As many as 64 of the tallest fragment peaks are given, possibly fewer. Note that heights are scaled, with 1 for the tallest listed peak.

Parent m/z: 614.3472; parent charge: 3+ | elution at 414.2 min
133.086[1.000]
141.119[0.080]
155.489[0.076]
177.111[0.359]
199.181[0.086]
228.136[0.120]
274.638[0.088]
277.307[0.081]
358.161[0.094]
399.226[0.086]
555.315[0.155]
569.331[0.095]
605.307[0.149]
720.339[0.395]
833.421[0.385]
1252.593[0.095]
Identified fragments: 605.307 = y5, 720.339 = y6 +D, 833.421 = y7 +L, 555.315 = b6, 228.136 = internal-GGL, 358.161 = internal-DEI, 399.226 = internal-GLEV
Potential peptides: {"VGGLEVLINLLDTDEIK": "90%"}
Bonds covered: 4 of 16
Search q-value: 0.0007

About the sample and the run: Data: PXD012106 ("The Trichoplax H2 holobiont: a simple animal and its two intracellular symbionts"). Organism(s): Trichoplax sp. H2. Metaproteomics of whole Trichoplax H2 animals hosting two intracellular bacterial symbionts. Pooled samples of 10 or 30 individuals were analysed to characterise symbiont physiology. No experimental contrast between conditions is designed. Experimental condition: material: whole animals. The peptides result from digestion with trypsin. Peptides were fragmented with HCD and the spectra were recorded on Q Exactive.